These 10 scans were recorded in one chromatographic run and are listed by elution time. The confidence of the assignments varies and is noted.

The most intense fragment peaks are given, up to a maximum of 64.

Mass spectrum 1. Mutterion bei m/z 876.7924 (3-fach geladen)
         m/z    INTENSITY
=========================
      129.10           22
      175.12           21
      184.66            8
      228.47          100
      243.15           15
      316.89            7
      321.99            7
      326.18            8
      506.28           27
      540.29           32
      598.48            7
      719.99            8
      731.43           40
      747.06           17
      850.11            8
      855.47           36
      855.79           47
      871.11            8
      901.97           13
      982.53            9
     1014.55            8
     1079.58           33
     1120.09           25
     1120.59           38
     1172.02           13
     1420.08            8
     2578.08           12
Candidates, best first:
  GGKM(+15.99)PGGPKPGGGPGLSTPGGHPKPPHR 90%
Chemical formula: C114H182N38O32S; Calculated monoisotopic mass: 2627.3503 Da; Bond coverage: 9 of 27; Source protein: Splicing factor, proline- and glutamine-rich (SFPQ, P23246); Neutral mass: 2627.355 Da
Matched peaks:
  175.12 y1
  243.15 b3
  506.28 y4
  540.29 y10^2
  731.43 y6
  871.11 parent-NH3^3
  901.97 y19^2
  982.53 y9
  1014.55 y21^2
  1079.58 y10
  1120.09 y24^2
  1120.59 y24^2 iso1

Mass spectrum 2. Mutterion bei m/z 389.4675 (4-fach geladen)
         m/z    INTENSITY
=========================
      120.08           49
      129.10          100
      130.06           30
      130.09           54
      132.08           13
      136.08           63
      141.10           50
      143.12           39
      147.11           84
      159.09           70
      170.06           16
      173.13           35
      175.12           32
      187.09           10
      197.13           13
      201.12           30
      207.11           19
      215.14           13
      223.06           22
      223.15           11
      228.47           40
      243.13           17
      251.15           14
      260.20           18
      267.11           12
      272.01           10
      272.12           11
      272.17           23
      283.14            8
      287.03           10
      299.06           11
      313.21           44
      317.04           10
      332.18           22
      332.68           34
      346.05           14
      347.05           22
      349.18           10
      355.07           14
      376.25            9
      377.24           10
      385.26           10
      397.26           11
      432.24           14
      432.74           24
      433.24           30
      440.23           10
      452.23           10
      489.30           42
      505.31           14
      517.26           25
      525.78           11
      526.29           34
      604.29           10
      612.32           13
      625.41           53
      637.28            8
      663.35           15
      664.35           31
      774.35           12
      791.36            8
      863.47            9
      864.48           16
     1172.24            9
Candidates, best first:
  SDITEGVDIPKKPR 90%
Chemical formula: C67H115N19O23; Calculated monoisotopic mass: 1553.8413 Da; Bond coverage: 4 of 13; Source protein: Integrator complex subunit 12 (INTS12, Q96CB8); Neutral mass: 1553.841 Da
Matched peaks:
  175.12 y1
  272.17 y2
  313.21 y5^2
  505.31 y9^2
  625.41 y5

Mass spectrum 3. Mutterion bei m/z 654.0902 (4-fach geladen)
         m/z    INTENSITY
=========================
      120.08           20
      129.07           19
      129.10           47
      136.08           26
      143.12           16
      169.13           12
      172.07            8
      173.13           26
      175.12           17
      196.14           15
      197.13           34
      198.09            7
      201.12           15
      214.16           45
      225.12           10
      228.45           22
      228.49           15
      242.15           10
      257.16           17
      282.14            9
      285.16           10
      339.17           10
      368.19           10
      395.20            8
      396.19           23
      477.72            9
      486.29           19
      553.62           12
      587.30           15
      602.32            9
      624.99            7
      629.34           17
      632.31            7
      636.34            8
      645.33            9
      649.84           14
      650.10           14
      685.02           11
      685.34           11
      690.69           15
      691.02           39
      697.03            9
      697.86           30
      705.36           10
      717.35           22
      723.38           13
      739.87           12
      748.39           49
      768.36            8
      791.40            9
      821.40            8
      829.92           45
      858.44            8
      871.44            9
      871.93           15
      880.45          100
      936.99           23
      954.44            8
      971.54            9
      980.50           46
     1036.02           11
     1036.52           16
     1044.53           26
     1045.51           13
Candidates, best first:
  QIGGGIQSITYTHNGDISRKPNTR 90%
Chemical formula: C110H181N37O37; Calculated monoisotopic mass: 2612.3419 Da; Bond coverage: 11 of 23; Source protein: DNA-directed RNA polymerase, mitochondrial (POLRMT, O00411); Neutral mass: 2612.332 Da
Matched peaks:
  136.08 immonium Y
  172.07 internal NG
  173.13 internal SI-CO
  175.12 y1
  201.12 internal SI
  214.16 a2
  225.12 b2-NH3
  242.15 b2
  282.14 b3-NH3
  285.16 internal IGGG
  339.17 b4-NH3
  395.20 b5-H2O
  396.19 b5-NH3
  486.29 y8^2
  553.62 y14^3
  587.30 y15^3
  624.99 y16^3
  629.34 y11^2
  636.34 b7-H2O
  649.84 parent-NH3^4
  650.10 parent-NH3^4 iso1
  697.86 y12^2
  723.38 b8-H2O
  739.87 y13-NH3^2
  748.39 y13^2
  791.40 y22^3
  821.40 y14-NH3^2
  829.92 y14^2
  871.44 y15-H2O^2
  871.93 y15-NH3^2
  880.45 y15^2
  936.99 y16^2
  980.50 y17^2
  1036.02 y18-NH3^2
  1036.52 y18-NH3^2 iso1
  1044.53 y18^2

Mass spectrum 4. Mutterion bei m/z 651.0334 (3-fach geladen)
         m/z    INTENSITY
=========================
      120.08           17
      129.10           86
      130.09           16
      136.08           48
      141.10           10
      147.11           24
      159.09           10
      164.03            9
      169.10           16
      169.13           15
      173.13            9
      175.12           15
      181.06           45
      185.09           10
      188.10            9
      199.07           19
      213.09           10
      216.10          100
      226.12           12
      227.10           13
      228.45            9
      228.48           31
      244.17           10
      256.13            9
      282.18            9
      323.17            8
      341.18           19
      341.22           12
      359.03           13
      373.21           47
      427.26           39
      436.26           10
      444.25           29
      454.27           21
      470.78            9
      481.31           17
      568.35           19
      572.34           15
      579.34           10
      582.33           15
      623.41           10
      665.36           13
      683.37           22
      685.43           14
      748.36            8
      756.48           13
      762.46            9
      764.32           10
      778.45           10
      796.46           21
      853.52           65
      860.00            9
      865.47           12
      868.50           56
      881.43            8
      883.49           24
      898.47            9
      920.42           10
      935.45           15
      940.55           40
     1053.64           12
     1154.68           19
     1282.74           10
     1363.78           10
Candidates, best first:
  SQPDKLQTLSPALKAPEK 99%
Chemical formula: C86H147N23O28; Calculated monoisotopic mass: 1950.0786 Da; Bond coverage: 11 of 17; Source protein: Origin recognition complex subunit 1 (ORC1, Q13415); Neutral mass: 1950.078 Da
Matched peaks:
  129.10 y1-H2O
  130.09 y1-NH3
  141.10 internal PA-CO
  147.11 y1
  169.10 internal PA
  185.09 internal SP
  188.10 a2
  199.07 b2-NH3
  213.09 internal PD
  216.10 b2
  226.12 internal QP
  227.10 internal PE
  256.13 internal SPA
  282.18 internal PAL
  373.21 y3
  427.26 y8^2
  444.25 y4
  454.27 internal PDKL
  470.78 y9^2
  481.31 internal PALKA
  572.34 y5
  579.34 y16^3
  582.33 internal PDKLQ
  683.37 internal PDKLQT
  685.43 y6
  762.46 y14^2
  853.52 y8
  868.50 y16^2
  940.55 y9
  1154.68 y11
  1282.74 y12

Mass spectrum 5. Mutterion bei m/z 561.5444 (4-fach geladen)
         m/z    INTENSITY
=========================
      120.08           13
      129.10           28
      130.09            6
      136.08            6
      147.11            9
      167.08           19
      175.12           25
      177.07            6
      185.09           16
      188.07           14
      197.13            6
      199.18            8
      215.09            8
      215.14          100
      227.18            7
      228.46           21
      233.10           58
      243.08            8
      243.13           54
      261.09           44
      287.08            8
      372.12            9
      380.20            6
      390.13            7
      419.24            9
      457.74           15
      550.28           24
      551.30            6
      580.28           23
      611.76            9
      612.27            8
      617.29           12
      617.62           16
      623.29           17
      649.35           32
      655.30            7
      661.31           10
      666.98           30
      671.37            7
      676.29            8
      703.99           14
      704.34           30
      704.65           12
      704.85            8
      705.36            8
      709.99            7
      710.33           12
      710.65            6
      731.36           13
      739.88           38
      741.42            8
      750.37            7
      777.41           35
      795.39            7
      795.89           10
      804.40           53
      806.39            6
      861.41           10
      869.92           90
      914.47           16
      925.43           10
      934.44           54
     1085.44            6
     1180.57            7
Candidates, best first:
  GIRSEMGQLRQENELLQNK 60%
Neutral mass: 2242.148 Da
Matched peaks:
  129.10 y1-H2O
  130.09 y1-NH3
  147.11 y1
  731.36 b7
  750.37 b13^2
  806.39 b14-NH3^2
Probable second peptide in the scan: LEMEMEAARHEHQVMLMR (4+, m/z 561.01): y1 175.12, b2 243.13, y3 419.24, y4 550.28, y5 649.35, y6 777.41, y7 914.47, y9 1180.57

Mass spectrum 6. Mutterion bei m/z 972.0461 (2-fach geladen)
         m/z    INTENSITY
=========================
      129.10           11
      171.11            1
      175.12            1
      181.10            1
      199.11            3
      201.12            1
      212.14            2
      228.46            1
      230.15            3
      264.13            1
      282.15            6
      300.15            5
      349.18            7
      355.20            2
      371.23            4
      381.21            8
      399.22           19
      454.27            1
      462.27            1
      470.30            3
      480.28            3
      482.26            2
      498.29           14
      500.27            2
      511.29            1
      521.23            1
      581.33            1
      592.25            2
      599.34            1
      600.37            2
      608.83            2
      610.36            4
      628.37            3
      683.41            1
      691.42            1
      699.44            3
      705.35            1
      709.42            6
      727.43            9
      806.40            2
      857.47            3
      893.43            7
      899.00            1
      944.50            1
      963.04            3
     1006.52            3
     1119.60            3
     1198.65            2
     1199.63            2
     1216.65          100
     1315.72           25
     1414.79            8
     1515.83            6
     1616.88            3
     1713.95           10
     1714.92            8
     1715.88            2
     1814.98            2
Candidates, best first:
  KTPTTVVPLISTIAGDSSR 99%
Chemical formula: C84H147N23O29; Calculated monoisotopic mass: 1942.0735 Da; Bond coverage: 15 of 18; Source protein: Vascular endothelial zinc finger 1 (VEZF1, Q14119); Neutral mass: 1942.078 Da
Matched peaks:
  171.11 internal TP-CO
  175.12 y1
  181.10 internal TP-H2O
  199.11 internal TP
  201.12 internal TV
  212.14 b2-H2O
  230.15 b2
  282.15 internal TPT-H2O
  300.15 internal TPT
  349.18 y3
  399.22 internal PTTV
  498.29 internal PTTVV
  511.29 b5-H2O
  521.23 y5
  600.37 a6
  608.83 y12^2
  610.36 b6-H2O
  628.37 b6
  699.44 a7
  705.35 y7
  709.42 b7-H2O
  727.43 b7
  806.40 y8
  857.47 y17^2
  893.43 y9
  899.00 y18-H2O^2
  963.04 parent-H2O^2
  1006.52 y10
  1119.60 y11
  1198.65 y12-H2O
  1199.63 y12-NH3
  1216.65 y12
  1315.72 y13
  1414.79 y14
  1515.83 y15
  1616.88 y16
  1713.95 y17
  1814.98 y18

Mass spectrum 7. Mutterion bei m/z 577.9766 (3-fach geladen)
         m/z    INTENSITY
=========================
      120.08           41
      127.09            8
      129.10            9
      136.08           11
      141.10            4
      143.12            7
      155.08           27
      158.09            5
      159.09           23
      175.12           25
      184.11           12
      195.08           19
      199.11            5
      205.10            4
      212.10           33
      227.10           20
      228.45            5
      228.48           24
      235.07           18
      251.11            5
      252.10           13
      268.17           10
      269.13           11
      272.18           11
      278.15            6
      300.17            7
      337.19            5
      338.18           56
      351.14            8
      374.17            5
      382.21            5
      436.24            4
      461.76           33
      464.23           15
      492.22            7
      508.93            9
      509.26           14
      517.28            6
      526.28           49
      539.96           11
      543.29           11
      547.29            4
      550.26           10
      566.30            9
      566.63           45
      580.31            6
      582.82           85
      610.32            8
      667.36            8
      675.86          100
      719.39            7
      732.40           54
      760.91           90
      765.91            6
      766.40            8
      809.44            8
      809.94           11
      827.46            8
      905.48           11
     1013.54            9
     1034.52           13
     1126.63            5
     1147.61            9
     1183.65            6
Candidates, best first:
  NPGLWLESVRLEYR 99%
Chemical formula: C79H122N22O22; Calculated monoisotopic mass: 1730.9104 Da; Bond coverage: 10 of 13; Source protein: Pre-mRNA-processing factor 6 (PRPF6, O94906); Neutral mass: 1730.908 Da
Matched peaks:
  127.09 internal PG-CO
  136.08 immonium Y
  155.08 internal PG
  158.09 y1-NH3
  159.09 immonium W
  175.12 y1
  184.11 a2
  195.08 b2-NH3
  212.10 b2
  251.11 b3-H2O
  252.10 b3-NH3
  268.17 internal PGL
  269.13 b3
  272.18 internal LW-CO
  300.17 internal LW
  338.18 y2
  382.21 b4
  461.76 y7^2
  517.28 y8-H2O^2
  526.28 y8^2
  539.96 y13^3
  580.31 y4
  582.82 y9^2
  675.86 y10^2
  719.39 y5-NH3
  732.40 y11^2
  760.91 y12^2
  809.44 y13^2
  809.94 y13^2 iso1
  905.48 y7-NH3
  1034.52 y8-NH3
  1147.61 y9-NH3

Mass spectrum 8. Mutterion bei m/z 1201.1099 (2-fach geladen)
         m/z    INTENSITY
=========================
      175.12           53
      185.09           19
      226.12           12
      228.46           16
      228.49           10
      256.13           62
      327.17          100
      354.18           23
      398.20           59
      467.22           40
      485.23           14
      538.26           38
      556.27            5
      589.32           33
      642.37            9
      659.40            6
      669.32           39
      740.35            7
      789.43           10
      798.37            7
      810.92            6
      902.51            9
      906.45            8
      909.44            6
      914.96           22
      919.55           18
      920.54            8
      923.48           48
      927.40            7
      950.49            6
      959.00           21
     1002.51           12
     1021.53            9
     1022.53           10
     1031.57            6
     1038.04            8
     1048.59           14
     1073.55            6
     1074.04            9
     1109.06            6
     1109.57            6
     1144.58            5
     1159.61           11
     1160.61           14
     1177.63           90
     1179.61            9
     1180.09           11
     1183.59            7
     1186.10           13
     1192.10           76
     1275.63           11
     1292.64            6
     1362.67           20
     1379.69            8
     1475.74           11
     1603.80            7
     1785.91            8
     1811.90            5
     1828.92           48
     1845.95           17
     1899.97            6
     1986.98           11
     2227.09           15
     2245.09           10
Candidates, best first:
  (+42.01)-AAAAASAPQQLSDEELFSQLRR 99%
Chemical formula: C102H165N31O36; Calculated monoisotopic mass: 2400.2034 Da; Bond coverage: 15 of 21; Source protein: Inner nuclear membrane protein Man1 (LEMD3, Q9Y2U8); Neutral mass: 2400.205 Da
Matched peaks:
  175.12 y1
  185.09 b2
  226.12 internal PQ
  256.13 b3
  327.17 b4
  354.18 internal PQQ
  398.20 b5
  485.23 b6
  538.26 b7-H2O
  556.27 b7
  642.37 y5-NH3
  659.40 y5
  669.32 internal PQQLSD
  789.43 y6-NH3
  810.92 y13^2
  902.51 y7-NH3
  909.44 b10
  914.96 y15-NH3^2
  919.55 y7
  923.48 y15^2
  950.49 y16-NH3^2
  959.00 y16^2
  1002.51 y17^2
  1022.53 b11
  1031.57 y8-NH3
  1048.59 y8
  1073.55 y19^2
  1109.06 y20^2
  1144.58 y21^2
  1160.61 y9-NH3
  1177.63 y9
  1192.10 parent-H2O^2
  1275.63 y10-NH3
  1362.67 y11-NH3
  1379.69 y11
  1475.74 y12-NH3
  1603.80 y13-NH3
  1828.92 y15-NH3
  1845.95 y15
  1899.97 y16-NH3
  1986.98 y17-NH3
  2227.09 b21

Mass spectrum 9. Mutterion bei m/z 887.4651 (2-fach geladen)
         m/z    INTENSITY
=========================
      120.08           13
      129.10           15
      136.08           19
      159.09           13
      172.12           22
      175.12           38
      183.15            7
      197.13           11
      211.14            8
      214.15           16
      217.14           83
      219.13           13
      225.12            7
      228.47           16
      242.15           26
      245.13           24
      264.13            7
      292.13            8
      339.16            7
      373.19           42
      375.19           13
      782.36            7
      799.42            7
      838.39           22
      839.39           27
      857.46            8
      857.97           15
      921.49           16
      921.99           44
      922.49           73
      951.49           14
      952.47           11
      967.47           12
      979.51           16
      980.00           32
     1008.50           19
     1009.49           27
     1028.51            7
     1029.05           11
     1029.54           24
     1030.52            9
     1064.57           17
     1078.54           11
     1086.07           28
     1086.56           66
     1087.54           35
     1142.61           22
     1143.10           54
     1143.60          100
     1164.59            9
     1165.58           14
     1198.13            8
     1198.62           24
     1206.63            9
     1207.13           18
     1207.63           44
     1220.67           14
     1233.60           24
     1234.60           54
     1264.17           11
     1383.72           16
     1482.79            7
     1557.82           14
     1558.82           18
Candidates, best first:
  QYVYGVLFSLAETQR 90%
Chemical formula: C82H124N20O24; Calculated monoisotopic mass: 1772.9097 Da; Bond coverage: 6 of 14; Source protein: Constitutive coactivator of PPAR-gamma-like protein 2 (FAM120C, Q9NX05); Neutral mass: 1772.916 Da
Matched peaks:
  120.08 immonium F
  136.08 immonium Y
  175.12 y1
  264.13 a2
  292.13 b2
  373.19 b3-H2O
  951.49 y8
  1064.57 y9
  1220.67 y11
  1383.72 y12
  1482.79 y13

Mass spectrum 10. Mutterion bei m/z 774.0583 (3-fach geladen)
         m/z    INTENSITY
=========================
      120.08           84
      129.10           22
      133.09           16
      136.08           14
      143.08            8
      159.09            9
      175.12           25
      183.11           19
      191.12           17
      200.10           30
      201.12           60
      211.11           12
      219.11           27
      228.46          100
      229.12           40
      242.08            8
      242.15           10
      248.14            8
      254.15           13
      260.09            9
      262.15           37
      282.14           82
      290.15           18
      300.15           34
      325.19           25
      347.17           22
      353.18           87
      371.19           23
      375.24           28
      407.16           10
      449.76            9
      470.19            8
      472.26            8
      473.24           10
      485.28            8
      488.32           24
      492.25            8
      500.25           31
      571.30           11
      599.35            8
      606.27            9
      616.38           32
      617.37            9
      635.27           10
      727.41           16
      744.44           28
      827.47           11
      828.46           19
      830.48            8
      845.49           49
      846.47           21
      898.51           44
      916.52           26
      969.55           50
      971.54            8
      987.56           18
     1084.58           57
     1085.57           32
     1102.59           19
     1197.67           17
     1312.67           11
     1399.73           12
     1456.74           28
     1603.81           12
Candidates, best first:
  QM(+15.99)VDVKENYQSTLPKAEAPR 60%
Neutral mass: 2319.153 Da
Matched peaks:
  136.08 immonium Y
  175.12 y1
  347.17 a3
  472.26 y4
  1197.67 y11
  1456.74 y13-H2O
  1603.81 y14

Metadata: The biological material was derived from Homo sapiens. Sample details: strain: HEK-293T; material: nuclear extract; extract: mNeonGreen-Trap immunoprecipitation. Enzymatic digestion was performed using trypsin. The fragmentation method was HCD, and the measurements were made on Orbitrap Exploris 480.